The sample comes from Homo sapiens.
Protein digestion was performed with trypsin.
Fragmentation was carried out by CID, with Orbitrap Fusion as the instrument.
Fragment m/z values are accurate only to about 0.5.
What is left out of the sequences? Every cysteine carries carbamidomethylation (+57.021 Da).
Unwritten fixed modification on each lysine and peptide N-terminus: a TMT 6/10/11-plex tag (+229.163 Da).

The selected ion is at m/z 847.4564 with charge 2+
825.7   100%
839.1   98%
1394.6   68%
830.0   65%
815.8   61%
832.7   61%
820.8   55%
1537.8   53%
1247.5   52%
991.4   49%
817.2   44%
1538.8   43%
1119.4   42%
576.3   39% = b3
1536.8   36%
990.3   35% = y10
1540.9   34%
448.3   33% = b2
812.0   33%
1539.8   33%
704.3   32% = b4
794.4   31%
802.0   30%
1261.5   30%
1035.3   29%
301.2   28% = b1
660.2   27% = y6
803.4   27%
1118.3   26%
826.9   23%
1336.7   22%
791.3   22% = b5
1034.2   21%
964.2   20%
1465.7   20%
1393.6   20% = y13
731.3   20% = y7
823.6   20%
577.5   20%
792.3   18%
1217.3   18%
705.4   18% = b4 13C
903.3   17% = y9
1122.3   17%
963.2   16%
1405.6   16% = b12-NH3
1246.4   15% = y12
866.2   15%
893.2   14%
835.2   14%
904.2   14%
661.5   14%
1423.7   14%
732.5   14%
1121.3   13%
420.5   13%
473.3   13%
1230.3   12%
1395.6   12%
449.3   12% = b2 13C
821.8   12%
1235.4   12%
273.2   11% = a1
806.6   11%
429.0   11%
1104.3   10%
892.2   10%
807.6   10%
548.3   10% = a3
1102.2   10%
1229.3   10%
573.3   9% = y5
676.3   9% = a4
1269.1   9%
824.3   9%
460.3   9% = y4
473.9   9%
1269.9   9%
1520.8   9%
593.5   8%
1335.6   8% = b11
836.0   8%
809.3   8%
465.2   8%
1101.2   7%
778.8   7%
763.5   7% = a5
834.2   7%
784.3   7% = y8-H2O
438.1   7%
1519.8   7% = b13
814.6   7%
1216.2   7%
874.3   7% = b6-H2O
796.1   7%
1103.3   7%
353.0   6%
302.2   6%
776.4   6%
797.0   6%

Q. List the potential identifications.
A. AFQQSTAASLTSPR 99%

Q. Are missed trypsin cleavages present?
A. Zero missed sites.